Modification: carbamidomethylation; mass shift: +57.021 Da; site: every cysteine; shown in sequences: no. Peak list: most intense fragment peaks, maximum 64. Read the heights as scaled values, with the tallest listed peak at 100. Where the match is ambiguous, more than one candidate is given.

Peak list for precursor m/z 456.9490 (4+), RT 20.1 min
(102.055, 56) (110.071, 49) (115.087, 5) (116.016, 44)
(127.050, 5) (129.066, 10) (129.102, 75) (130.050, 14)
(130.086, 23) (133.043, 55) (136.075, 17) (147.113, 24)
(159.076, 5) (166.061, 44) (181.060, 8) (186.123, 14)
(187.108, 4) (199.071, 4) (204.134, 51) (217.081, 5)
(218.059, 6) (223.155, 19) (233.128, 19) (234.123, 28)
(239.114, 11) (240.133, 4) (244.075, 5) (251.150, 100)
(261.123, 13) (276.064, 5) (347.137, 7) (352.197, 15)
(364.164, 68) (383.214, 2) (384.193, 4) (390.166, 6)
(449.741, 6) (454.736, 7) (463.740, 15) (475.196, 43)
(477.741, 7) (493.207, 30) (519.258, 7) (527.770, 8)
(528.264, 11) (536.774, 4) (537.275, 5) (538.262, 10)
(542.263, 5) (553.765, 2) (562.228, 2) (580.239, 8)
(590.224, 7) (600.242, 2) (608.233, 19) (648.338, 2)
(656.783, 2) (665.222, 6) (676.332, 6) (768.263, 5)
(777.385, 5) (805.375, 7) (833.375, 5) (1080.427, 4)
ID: IHTGEKPYMCN[Deamidated]ECGK
Posterior probability: 99%
Elemental formula: C75H117N21O26S3 | Mass error: +1.5 ppm | Residues the ladder does not order: I1-H2, G4-E5, K6-Y8
What each peak is:
  102.055 immonium E
  110.071 immonium H
  129.102 y1-H2O
  130.086 y1-NH3
  133.043 immonium C(cam)
  136.075 immonium Y
  147.113 y1
  159.076 internal TG
  186.123 y2-H2O
  187.108 y2-NH3
  204.134 y2
  218.059 internal CG
  223.155 a2
  233.128 internal PY-CO
  239.114 internal HT
  251.150 b2
  261.123 internal PY
  276.064 internal CN[Deamidated]
  347.137 y3-NH3
  352.197 b3
  364.164 y3
  454.736 b8-H2O^2+
  463.740 b8^2+
  475.196 y4-H2O
  493.207 y4
  538.262 b5
  590.224 y5-H2O
  608.233 y5
  768.263 y6

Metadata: The origin of the sample is Homo sapiens. Recorded for this sample: method: strong cation exchange fractionation; extract: strong cation exchange peptide fraction; fraction: SCX fraction X. Enzyme used for proteolysis: trypsin. The fragmentation method was HCD.